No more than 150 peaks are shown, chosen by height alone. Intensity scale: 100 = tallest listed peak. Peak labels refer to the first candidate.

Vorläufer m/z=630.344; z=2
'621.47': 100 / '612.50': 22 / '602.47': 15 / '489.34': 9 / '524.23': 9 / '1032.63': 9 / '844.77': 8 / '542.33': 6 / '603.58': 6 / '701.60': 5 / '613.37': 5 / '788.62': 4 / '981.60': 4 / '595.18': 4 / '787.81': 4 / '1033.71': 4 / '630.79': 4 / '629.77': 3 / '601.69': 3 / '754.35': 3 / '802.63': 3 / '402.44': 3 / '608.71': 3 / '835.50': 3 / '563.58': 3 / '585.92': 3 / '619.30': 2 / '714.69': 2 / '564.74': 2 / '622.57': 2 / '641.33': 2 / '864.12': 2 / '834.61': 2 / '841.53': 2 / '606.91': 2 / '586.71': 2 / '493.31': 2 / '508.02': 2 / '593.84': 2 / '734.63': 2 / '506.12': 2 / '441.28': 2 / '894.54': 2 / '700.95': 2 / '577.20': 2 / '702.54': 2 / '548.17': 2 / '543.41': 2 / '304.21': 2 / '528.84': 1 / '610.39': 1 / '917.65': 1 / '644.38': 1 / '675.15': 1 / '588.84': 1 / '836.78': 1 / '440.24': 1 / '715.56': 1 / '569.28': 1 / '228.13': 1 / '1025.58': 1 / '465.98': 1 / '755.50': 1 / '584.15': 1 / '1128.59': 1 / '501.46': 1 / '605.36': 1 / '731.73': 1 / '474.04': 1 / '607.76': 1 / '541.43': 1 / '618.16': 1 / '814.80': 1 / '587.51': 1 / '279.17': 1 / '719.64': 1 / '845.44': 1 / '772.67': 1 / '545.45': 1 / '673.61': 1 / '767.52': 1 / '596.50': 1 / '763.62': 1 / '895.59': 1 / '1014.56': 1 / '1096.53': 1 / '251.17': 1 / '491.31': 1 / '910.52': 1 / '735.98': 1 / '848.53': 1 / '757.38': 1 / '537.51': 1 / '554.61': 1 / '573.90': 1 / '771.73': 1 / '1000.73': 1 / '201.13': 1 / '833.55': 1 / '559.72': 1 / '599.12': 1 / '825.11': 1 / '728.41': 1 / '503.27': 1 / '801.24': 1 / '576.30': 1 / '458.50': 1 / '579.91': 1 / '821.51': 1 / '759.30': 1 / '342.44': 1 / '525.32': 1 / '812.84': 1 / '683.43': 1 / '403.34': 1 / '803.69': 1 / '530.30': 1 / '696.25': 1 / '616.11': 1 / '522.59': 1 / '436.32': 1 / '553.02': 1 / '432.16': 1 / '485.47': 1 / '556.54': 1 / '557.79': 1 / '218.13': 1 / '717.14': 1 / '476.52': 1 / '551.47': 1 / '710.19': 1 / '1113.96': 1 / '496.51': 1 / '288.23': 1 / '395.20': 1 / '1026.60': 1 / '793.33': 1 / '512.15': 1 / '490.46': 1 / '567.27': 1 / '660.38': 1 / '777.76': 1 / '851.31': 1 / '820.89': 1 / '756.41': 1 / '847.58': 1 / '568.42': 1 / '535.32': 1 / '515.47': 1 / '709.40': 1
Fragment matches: 402.44 y4, 489.34 y5, 602.47 y6, 701.60 y7, 802.63 y8, 1032.63 y10, 542.33 b5-NH3, 641.33 b6-NH3, 621.47 p-H2O++, 403.34 y4 isotope, 490.46 y5 isotope, 543.41 b5-NH3 isotope, 603.58 y6 isotope, 702.54 y7 isotope, 803.69 y8 isotope, 1033.71 y10 isotope
Likeliest peptide: QVDDTVLSALAK
Match confidence: 99%
Lower-ranked matches: none in contention
Modifications: none; Molecular formula: C54H94N14O20; Backbone bonds with an ion: 6 of 11; From protein: Glucose-6-phosphate isomerase (pgi, A0A1M5WR47); Residues: 57-68; Protein's organism: Butyrivibrio fibrisolvens; Residues the ladder does not order: Q1-V2, A9-K12

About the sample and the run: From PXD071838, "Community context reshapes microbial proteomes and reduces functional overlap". Protease: trypsin. Fragmentation: CID. The fragment scans are low resolution (about ±0.5 m/z).